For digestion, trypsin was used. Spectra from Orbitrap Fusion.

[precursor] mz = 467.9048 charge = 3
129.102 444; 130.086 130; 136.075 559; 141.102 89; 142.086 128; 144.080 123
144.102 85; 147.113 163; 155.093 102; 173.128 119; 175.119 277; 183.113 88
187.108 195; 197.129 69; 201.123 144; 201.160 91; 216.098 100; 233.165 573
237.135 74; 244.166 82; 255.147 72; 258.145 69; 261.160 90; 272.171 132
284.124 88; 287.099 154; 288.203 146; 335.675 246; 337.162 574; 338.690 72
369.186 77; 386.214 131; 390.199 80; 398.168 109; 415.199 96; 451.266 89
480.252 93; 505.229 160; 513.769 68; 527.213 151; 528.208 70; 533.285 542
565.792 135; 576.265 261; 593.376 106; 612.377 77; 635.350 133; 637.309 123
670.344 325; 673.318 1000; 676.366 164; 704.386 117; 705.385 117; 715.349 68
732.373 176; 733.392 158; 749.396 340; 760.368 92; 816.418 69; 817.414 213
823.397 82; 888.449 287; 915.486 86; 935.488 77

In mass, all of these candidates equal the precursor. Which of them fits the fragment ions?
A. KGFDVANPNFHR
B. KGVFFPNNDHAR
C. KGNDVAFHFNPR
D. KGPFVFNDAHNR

Candidate C. The number of matched b and y ions is 5 for A, 3 for B, 11 for C and 3 for D.

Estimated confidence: near certain, 99%
Peak annotations:
- 175.119: y1
- 255.147: y2-NH3
- 272.171: y2
- 287.099: internal GND
- 335.675: y5²⁺
- 369.186: y3-NH3
- 386.214: y3
- 398.168: b4-NH3
- 415.199: b4
- 533.285: y4
- 637.309: y11²⁺
- 670.344: y5
- 715.349: b7-NH3
- 732.373: b7
- 817.414: y6
- 888.449: y7